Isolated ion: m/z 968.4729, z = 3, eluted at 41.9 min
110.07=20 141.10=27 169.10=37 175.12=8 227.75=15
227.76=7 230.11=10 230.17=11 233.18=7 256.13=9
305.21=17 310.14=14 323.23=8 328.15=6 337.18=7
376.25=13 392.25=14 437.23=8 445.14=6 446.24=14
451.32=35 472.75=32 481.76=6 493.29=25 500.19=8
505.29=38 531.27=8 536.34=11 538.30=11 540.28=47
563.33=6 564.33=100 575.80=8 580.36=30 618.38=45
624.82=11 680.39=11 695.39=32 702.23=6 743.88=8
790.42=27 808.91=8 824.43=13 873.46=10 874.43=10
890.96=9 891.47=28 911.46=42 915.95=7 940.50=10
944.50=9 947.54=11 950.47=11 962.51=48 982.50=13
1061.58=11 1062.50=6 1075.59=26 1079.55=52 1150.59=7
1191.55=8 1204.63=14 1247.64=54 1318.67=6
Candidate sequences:
* [TMTpro]-AEIPCEDEQEQEHNGPLDNK[TMTpro] | 90%
PTMs: a TMTpro tag on the N-terminus and a TMTpro tag on K20; Precursor mass error: +2.4 ppm; Organism: Homo sapiens
Assigned peaks:
ion	m/z
imm H	110.07
whole tag	305.21
b1	376.25
y1	451.32
b2	505.29
b3	618.38
y3	680.39
y6	947.54
y7	1061.58
b7	1062.50
b8	1191.55

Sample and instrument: Sample source (organism): Homo sapiens. Sample details: material: cells. Protease for the digest: trypsin. Ions fragmented via HCD.